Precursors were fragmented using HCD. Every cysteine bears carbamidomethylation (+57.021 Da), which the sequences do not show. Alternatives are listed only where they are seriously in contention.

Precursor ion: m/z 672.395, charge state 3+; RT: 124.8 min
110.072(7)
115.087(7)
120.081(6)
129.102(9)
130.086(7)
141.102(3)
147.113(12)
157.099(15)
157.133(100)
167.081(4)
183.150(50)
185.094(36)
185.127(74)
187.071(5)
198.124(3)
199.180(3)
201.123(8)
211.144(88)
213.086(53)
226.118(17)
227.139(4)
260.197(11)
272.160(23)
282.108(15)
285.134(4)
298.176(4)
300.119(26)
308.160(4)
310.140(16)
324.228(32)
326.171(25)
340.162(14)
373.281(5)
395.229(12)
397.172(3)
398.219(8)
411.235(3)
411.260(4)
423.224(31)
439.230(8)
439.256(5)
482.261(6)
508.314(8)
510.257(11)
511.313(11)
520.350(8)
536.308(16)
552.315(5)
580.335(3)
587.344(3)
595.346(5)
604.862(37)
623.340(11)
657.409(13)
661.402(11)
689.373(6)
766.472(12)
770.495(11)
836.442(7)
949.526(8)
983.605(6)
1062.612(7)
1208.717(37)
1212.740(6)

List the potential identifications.
1) ALSPDPIIPQNVIHFILK - 0.99

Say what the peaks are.
imm H = 110.072, imm F = 120.081, y1-H2O+ = 129.102, y1-NH3+ = 130.086, y1+ = 147.113, a2+ = 157.133, b2+ = 185.127, y2+ = 260.197, b3+ = 272.160, int(SPD-H2O) = 282.108, int(LSP) = 298.176, int(SPD) = 300.119, int(PDP) = 310.140, int(PII) = 324.228, int(DPI) = 326.171, int(PQN) = 340.162, y3+ = 373.281, int(SPDP) = 397.172, int(IHF) = 398.219, int(PDPI) = 423.224, int(PQNV) = 439.230, int(DPII) = 439.256, y4+ = 520.350, int(PDPII) = 536.308, int(PQNVI) = 552.315, y10++ = 604.862, y5+ = 657.409, y11++ = 661.402, int(PQNVIH) = 689.373, y13++ = 766.472, y6+ = 770.495, y8+ = 983.605, y10+ = 1208.717

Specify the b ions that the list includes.
b2 and b3.

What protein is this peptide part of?
Retrotransposon-like protein 1 (RTL1, A6NKG5), residues 704 to 721.